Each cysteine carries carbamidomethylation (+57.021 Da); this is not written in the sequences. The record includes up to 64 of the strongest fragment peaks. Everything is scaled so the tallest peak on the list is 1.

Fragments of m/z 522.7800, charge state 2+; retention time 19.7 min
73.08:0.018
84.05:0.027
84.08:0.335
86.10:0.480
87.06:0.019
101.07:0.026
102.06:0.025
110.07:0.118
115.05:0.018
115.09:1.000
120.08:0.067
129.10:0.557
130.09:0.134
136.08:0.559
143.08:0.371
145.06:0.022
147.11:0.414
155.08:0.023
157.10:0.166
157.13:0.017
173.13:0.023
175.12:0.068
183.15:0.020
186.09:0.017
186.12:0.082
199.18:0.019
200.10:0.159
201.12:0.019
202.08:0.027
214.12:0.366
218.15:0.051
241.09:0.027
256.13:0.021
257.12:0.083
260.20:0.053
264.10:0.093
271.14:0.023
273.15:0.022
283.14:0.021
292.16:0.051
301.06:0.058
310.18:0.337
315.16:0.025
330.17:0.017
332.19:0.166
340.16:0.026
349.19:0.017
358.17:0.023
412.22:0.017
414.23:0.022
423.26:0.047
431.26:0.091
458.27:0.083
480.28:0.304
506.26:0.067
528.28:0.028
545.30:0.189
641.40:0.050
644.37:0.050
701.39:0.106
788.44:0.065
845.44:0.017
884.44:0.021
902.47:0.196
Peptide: [Carbamyl]-VGGSGVNVNAK
Est. probability: 90%
Mods: carbamylation on the N-terminus; Monoisotopic mass: 1043.5360 Da; Precursor mass error: +9.1 ppm; Backbone bonds with an ion: 10 of 10; Protein: Neuroblast differentiation-associated protein AHNAK (AHNAK, Q09666); Residues: 253-263; Species: Homo sapiens; Neutral mass: 1043.545 Da; Order taken from the database: none
Annotation: 147.11: y1, 218.15: y2, 332.19: y3, 431.26: y4, 545.30: y5, 273.15: y5 2+, 644.37: y6, 701.39: y7, 845.44: y9, 902.47: y10, 143.08: b1, 200.10: b2, 257.12: b3, 129.10: y1-H2O, 130.09: y1-NH3, 201.12: y2-NH3, 315.16: y3-NH3, 414.23: y4-NH3, 528.28: y5-NH3, 115.09: a1, 115.05: internal GG, 145.06: internal GS, 157.10: internal GV, 186.09: internal NA, 186.12: internal VN-CO, 202.08: internal GGS, 214.12: internal VN, 271.14: internal GVN, 358.17: internal SGVN, 84.08: imm(K-NH3), 87.06: imm(N)

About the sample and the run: Organism(s): Homo sapiens. Conditions of this sample: material: lung tissue; clinical group: adjacent non-tumor lung; method: label-free LC-MS/MS, Q Exactive, basic reversed-phase fractionation; fraction: bRPLC fraction 04. The peptides result from digestion with trypsin. Which fragmentation method? HCD.